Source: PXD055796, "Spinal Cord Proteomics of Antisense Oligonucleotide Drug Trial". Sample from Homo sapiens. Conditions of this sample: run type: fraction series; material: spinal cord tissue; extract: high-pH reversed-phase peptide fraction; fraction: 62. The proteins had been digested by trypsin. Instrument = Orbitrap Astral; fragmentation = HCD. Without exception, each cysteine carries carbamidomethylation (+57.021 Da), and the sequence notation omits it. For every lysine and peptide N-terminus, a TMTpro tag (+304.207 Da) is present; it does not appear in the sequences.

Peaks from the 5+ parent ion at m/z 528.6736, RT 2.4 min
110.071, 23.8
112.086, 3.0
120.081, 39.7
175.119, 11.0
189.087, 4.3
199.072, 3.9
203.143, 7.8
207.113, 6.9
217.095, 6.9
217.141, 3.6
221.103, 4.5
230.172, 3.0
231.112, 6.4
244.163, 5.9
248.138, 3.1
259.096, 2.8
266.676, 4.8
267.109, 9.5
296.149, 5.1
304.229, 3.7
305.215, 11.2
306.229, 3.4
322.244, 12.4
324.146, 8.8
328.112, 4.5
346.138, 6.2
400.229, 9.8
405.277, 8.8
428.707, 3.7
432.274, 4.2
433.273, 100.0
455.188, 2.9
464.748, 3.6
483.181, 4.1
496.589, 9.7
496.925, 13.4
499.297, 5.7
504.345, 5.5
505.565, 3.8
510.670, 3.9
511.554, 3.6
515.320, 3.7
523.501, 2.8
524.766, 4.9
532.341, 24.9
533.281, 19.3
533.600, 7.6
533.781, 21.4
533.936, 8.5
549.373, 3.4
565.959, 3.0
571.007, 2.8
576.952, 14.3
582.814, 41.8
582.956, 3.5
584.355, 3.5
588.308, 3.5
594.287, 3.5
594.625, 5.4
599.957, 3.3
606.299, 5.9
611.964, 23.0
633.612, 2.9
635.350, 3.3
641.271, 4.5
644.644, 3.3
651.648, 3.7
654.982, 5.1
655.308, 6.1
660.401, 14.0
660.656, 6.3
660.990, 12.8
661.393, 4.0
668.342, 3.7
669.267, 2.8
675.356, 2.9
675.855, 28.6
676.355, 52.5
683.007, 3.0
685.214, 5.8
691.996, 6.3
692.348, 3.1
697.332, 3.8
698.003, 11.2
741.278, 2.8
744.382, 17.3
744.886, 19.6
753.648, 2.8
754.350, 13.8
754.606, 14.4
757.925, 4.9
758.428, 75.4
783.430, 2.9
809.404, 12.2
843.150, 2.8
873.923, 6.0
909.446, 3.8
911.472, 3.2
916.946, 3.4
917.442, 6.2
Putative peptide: QVQFSEEHWVHESGRPVQR (almost certain)
Mass error: -0.3 ppm; Matched intensity: 49%; Backbone bonds with an ion: 12 of 18; Taxon: Homo sapiens; Order not fixed by the main ion series: S5-E7, S13-R15, P16-Q18
Annotation: {"H immonium": 110.071, "R-NH3 immonium": 112.086, "F immonium": 120.081, "y1": 175.119, "cleaved tag": 305.215, "y7 2+": 400.229, "a1": 405.277, "b1": 433.273, "y8 2+": 464.748, "int. SEEH": 483.181, "y12 3+": 496.589, "y12 3+ iso1": 496.925, "y4": 499.297, "a2": 504.345, "b2-NH3": 515.320, "y9-NH3 2+": 524.766, "b2": 532.341, "y9 2+": 533.281, "y9 2+ iso1": 533.781, "y10 2+": 582.814, "b3": 660.401, "y16 3+": 660.656, "y16 3+ iso1": 660.990, "y11 2+": 675.855, "y12 2+": 744.382, "y12 2+ iso1": 744.886, "y8-NH3": 911.472, "y15 2+": 916.946, "y15 2+ iso1": 917.442}